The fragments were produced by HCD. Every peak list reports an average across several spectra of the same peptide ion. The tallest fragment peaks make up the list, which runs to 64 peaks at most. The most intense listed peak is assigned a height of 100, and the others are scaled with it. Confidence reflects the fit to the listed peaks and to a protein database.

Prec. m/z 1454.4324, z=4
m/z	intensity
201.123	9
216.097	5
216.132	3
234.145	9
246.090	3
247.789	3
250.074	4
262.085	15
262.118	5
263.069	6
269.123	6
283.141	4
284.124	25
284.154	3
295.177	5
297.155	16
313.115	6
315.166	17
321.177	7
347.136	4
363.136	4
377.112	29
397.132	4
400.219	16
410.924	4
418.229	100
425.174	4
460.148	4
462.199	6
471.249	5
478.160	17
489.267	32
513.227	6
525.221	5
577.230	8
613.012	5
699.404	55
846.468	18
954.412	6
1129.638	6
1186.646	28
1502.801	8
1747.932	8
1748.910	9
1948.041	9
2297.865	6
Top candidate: VTNM[+15.9949]DPADTATYYC[+57.0215]ARDMIFNFYFDVWGQGTTVTVSSASTKGPSVFPLAPSSK
How sure: 85%
Next best: none
Mods: oxidation on M4 and carbamidomethylation on C14 | Elemental formula: C260H385N63O83S3 | Explained intensity: 83% | Backbone bonds with an ion: 13 of 52 | Residues the ladder does not order: V1-T2, P6-V33, T34-V35, S36-K41, G42-V45, P47-L48, S52-K53
Interpreted peaks: b2 = 201.123, int(TN) = 216.097, y2-H2O = 216.132, y2 = 234.145, int(NM[+15.9949]) = 262.085, int(FN) = 262.118, int(M[+15.9949]D) = 263.069, int(DPA) = 284.124, b3-H2O = 297.155, b3 = 315.166, y3 = 321.177, int(TNM[+15.9949]) = 363.136, int(NM[+15.9949]D) = 377.112, y4-H2O = 400.219, y4 = 418.229, b4 = 462.199, int(TNM[+15.9949]D) = 478.160, y5 = 489.267, b5-CH4SO = 513.227, b5 = 577.230, y7 = 699.404, y8 = 846.468, y12 = 1186.646, y18 = 1747.932, y18 M+1 = 1748.910, y20 = 1948.041